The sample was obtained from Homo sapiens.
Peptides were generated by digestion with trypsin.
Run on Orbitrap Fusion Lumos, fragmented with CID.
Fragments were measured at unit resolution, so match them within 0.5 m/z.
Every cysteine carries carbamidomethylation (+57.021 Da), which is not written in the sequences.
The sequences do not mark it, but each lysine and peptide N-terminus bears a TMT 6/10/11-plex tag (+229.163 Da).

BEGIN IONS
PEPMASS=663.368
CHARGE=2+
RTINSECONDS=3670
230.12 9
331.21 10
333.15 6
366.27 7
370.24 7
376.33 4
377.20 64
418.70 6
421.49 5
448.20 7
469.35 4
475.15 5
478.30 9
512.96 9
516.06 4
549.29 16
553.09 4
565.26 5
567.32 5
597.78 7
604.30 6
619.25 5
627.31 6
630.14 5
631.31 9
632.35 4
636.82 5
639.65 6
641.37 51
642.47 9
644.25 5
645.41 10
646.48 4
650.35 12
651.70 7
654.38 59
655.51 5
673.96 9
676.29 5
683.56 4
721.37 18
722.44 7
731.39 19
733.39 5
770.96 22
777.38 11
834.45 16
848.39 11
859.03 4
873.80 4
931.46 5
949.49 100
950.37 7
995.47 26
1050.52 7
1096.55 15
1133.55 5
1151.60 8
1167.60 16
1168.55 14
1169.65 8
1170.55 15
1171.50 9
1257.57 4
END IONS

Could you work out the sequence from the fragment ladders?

Charge 2+ and m/z 663.368 put the neutral mass of the precursor at 1324.721 Da.

y-ion series, C-terminus onward, starting at 19.018 (water plus a proton):
y ion 377.20: +358.18 = a gap that this step does not resolve
y ion 676.29: +299.09 = maybe L/I + W; order not shown
y ion 777.38: +101.09 = T
y ion 848.39: +71.01 = A
y ion 995.47: +147.08 = F
Spacing between the final y ion and MH+: 330.26 = T with the terminal +229.16

Reading the b ions from the N-terminus, with a proton (1.007) as the start:
b1 331.21: +330.20 = T with the terminal +229.16
b2 478.30: +147.09 = F
b3 549.29: +70.99 = A
b4 650.35: +101.06 = T
b5 721.37: +71.02 = A
b6 834.45: +113.08 = L/I
b7 949.49: +115.04 = D
b8 1050.52: +101.03 = T
b9 1151.60: +101.08 = T
From the final b ion to the whole peptide (MH+ minus water): 156.12 = R

Sequence matched: TFATALDTTR (theoretical mass 1324.719 Da). Caveat: nothing in these steps tells L from I.

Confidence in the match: 0.99
Peak labels: 949.49 b7, 377.20 y3, 654.38 prec-H2O²⁺, 995.47 y9, 721.37 b5, 834.45 b6, 549.29 b3, 650.35 b4, 777.38 y7, 848.39 y8, 331.21 b1, 478.30 b2, 1151.60 b9, 722.44 b5 M+1, 1050.52 b8, 950.37 b7 M+1, 475.15 y4-NH3, 931.46 b7-H2O, 1133.55 b9-H2O, 676.29 y6